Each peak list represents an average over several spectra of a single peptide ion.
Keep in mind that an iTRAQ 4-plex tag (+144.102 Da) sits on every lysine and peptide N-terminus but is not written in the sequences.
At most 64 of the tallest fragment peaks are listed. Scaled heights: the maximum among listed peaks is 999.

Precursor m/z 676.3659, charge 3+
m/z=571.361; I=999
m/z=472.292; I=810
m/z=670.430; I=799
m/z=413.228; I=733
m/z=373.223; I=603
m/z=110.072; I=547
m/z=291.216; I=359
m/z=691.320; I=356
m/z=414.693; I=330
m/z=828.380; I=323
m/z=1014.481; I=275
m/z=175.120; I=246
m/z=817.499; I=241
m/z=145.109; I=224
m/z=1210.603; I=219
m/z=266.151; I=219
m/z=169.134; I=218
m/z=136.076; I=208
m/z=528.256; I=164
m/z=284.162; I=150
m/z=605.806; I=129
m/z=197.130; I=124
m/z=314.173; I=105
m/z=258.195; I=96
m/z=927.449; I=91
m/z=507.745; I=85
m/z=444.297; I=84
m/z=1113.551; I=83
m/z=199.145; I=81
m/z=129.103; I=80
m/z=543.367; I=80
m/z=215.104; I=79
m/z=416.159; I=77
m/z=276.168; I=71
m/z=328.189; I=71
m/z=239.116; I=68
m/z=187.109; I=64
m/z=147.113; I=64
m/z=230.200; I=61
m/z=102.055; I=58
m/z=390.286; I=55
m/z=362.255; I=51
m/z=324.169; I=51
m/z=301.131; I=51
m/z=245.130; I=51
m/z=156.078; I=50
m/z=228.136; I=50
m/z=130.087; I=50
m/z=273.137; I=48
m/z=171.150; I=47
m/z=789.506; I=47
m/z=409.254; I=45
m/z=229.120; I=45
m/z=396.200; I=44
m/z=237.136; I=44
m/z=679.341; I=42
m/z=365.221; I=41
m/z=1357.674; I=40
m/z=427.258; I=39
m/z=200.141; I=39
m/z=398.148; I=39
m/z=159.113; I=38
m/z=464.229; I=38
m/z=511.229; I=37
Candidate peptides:
1. LDVVVFPVSVHYDHTR 0.99
Mods: only the fixed ones
Molecular formula: C91[13C]3H143N24[15N]O25
Monoisotopic mass: 2026.0758 Da
Stretches of unproven order: none
Matched peaks:
- b4, 571.361
- b3, 472.292
- b5, 670.430
- y3, 413.228
- b2, 373.223
- immonium H, 110.072
- y5, 691.320
- y6²⁺, 414.693
- y6, 828.380
- y8, 1014.481
- y1, 175.120
- b6, 817.499
- tag ion, 145.109
- y10, 1210.603
- int PVS-H2O, 266.151
- int PV-CO, 169.134
- immonium Y, 136.076
- y4, 528.256
- int PVS, 284.162
- y10²⁺, 605.806
- int PV, 197.130
- int DVV, 314.173
- b1, 258.195
- y7, 927.449
- y8²⁺, 507.745
- a3, 444.297
- y9, 1113.551
- int VV, 199.145
- a4, 543.367
- int DV, 215.104
- int HYD, 416.159
- y2, 276.168
- int HT, 239.116
- int VS, 187.109
- a1, 230.200
- int SVH, 324.169
- int HY, 301.131
- int FP, 245.130
- int HY-CO, 273.137
- int VV-CO, 171.150
- a6, 789.506
- y3-NH3, 396.200
- int VH, 237.136
- y11²⁺, 679.341
- y11, 1357.674
- int VS-CO, 159.113
- y7²⁺, 464.229
- y4-NH3, 511.229

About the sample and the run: Taxonomy: Plasmodium falciparum. The data were collected using HCD fragmentation.